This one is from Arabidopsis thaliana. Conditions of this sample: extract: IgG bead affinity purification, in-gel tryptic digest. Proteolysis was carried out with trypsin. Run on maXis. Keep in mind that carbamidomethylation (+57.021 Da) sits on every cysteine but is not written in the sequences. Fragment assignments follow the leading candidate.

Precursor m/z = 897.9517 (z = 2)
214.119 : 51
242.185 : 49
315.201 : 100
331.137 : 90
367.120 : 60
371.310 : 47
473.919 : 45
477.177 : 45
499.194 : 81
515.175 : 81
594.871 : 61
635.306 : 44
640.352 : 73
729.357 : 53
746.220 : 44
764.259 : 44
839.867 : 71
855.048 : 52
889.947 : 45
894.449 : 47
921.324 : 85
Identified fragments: 315.201 is y3 +PAK; 729.357 is y7; 242.185 is b2 +KL
Possible identities:
1) KLPANDQEAVGNNEPAK	60%
Precursor neutral mass: 1793.889 Da